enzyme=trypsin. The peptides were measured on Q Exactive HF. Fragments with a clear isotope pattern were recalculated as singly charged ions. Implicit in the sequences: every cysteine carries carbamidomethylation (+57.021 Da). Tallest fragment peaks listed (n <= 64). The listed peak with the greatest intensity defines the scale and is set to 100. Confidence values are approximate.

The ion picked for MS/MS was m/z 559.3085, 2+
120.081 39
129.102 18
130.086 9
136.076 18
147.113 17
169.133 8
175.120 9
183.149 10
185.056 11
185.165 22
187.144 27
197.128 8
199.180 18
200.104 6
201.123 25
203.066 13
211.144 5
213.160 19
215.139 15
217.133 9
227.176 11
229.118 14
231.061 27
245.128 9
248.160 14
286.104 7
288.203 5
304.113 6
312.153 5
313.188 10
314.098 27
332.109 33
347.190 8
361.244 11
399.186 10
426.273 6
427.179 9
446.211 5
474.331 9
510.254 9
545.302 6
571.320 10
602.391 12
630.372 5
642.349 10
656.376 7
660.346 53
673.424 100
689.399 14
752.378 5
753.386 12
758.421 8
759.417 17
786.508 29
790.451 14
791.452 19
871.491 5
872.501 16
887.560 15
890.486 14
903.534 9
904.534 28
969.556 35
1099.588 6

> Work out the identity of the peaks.
y1 +K (147.113), y2 +T (248.160), y3 +L (361.244), y4 +I (474.331), y5 +Q (602.391), y6 +A (673.424), y7 +I (786.508), y8 +T (887.560), b2 +DD (231.061), b3 +T (332.109), y1-H2O (129.102), y1-NH3 (130.086), b3-H2O (314.098), b4-H2O (427.179), a2 (203.066), a3 (304.113), IAQ internal (313.188), IAQI internal (426.273)

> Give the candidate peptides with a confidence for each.
1. DDTIAQILTK, probability 99%

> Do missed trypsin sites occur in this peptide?
It has none.